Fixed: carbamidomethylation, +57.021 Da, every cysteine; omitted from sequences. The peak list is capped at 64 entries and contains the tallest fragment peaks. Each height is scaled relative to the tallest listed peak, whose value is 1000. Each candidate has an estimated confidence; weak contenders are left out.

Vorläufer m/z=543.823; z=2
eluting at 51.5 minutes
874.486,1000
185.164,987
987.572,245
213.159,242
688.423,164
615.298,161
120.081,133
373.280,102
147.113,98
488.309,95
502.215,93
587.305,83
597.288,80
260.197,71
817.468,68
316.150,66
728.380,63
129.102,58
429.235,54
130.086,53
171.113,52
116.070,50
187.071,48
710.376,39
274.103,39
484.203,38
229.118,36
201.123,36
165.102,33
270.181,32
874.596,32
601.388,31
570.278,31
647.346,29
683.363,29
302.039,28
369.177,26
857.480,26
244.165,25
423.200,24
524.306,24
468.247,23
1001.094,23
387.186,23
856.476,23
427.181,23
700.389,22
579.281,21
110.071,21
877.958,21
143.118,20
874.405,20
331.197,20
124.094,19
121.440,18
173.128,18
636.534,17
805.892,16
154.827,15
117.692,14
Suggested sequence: VLGESLDLIK (prob. 0.99)
Modified residues: none
Formula: C49H87N11O16
Calculated monoisotopic mass: 1085.6332 Da
Share of listed intensity explained: 74%
Bonds covered: 9 of 9
Fragment assignments: {"129.102": "y1-H2O", "130.086": "y1-NH3", "143.118": "internal LG-CO", "147.113": "y1", "171.113": "internal LG", "173.128": "internal SL-CO", "185.164": "a2", "187.071": "internal GE", "201.123": "internal SL", "213.159": "b2", "229.118": "internal LD", "260.197": "y2", "270.181": "b3", "274.103": "internal GES", "316.150": "internal SLD", "373.280": "y3", "387.186": "internal LGES", "429.235": "y8-NH3²⁺", "468.247": "b5-H2O", "488.309": "y4", "601.388": "y5", "688.423": "y6", "817.468": "y7", "856.476": "y8-H2O", "874.486": "y8", "987.572": "y9"}

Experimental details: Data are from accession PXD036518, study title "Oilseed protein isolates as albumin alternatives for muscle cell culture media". Alkaline extraction (pH 12.5), acid precipitation (pH 4.5), resolubilization at pH 7.2, 3 kDa ultrafiltration; DTT/IAA, S-trap trypsin digestion; nanoLC C18 100-min gradient, Orbitrap Exploris 480 DDA. The sample: organism: Glycine max; material: soybean protein isolate; extract: alkaline extraction, acid precipitation, soluble at pH 7.2, ultrafiltration 3 kDa. The proteins were cleaved with trypsin. The measurements used Orbitrap Exploris 480 as the mass spectrometer and HCD for fragmentation.